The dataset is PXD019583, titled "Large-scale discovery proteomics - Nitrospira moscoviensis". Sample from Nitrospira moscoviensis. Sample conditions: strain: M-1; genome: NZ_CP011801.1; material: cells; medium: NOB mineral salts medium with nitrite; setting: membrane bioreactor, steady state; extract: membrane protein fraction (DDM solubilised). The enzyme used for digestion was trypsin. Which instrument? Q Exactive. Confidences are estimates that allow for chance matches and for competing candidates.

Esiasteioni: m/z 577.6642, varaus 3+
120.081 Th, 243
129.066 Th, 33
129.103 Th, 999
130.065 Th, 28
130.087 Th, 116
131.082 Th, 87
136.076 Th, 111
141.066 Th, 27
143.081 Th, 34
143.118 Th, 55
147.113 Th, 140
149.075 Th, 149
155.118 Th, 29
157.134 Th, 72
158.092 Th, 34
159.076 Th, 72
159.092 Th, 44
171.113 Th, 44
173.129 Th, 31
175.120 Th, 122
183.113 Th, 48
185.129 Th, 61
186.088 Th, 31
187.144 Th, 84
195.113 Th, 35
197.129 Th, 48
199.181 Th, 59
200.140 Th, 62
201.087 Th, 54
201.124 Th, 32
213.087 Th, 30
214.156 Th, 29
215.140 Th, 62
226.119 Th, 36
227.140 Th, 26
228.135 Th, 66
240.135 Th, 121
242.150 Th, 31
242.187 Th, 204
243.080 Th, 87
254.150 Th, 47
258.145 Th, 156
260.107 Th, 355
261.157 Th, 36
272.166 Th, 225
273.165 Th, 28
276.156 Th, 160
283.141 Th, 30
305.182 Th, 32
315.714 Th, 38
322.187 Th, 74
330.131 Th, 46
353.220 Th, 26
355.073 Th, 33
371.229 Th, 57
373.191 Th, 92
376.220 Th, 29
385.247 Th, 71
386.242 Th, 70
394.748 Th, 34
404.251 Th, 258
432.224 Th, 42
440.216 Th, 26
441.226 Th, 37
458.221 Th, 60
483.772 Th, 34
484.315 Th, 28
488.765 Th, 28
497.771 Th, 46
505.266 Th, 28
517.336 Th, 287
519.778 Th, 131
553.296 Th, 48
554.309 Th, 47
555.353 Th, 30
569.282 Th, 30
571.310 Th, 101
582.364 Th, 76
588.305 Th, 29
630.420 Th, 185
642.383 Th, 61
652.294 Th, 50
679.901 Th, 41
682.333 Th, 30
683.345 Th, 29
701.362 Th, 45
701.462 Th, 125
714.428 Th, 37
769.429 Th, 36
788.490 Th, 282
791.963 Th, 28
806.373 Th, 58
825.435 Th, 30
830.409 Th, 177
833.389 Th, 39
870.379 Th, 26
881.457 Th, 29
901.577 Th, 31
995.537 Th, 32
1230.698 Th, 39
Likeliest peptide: MQIKAEEISAIIKEK
Conf.: firm
Mods: none; Calculated monoisotopic mass: 1729.9648 Da; Precursor mass error: +3.4 ppm; Share of listed intensity explained: 50%; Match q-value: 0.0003; Protein's organism: Nitrospira moscoviensis; Neutral mass: 1729.971 Da
Ion assignments: 129.10 (y1-H2O), 260.11 (b2), 517.34 (y4), 788.49 (y7), 404.25 (y3), 630.42 (y5), 830.41 (b7), 276.16 (y2), 258.15 (y2-H2O), 147.11 (y1), 701.46 (y6), 130.09 (y1-NH3), 373.19 (b3), 243.08 (b2-NH3), 385.25 (internal ISAI), 386.24 (y3-H2O), 371.23 (internal IKE), 554.31 (b5-H2O), 330.13 (internal AEE), 701.36 (b6), 679.90 (y12 2+), 1230.70 (y11), 315.71 (y5 2+), 394.75 (y7 2+), 901.58 (y8), 484.32 (internal IIKE), 791.96 (y14-NH3 2+), 353.22 (internal IKE-H2O)